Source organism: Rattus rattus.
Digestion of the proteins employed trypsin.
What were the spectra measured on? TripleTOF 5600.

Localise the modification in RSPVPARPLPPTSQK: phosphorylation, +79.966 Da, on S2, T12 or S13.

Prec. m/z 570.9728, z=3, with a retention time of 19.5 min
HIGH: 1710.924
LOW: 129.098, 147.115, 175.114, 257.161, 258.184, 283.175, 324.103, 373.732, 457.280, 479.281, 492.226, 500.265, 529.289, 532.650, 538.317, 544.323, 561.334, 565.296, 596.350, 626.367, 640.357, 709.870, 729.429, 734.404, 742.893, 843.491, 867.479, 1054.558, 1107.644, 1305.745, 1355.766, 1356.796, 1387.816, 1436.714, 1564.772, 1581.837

Site assignment: S2 (RS[+79.9663]PVPARPLPPTSQK). There is a fit between b2 at 324.103, b9 at 1054.558 and y13 at 1387.816 and S2, and none between b2 at 324.103, b9 at 1054.558 and y13 at 1387.816 and T12. A fit to b2 at 324.103, b9 at 1054.558 and y13 at 1387.816 is obtained with S2 and not with S13.

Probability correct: 0.99
Peak assignments: 538.317 is p-H3PO4+++, 324.103 is b2, 1387.816 is y13, 1054.558 is b9, 147.115 is y1, 1564.772 is b14, 596.350 is y11++, 626.367 is b12-H3PO4++, 867.479 is y8, 257.161 is y2-H2O, 709.870 is b13-H2O++, 843.491 is b8-H3PO4, 565.296 is p-NH3+++, 1436.714 is b13, 373.732 is b7-H3PO4++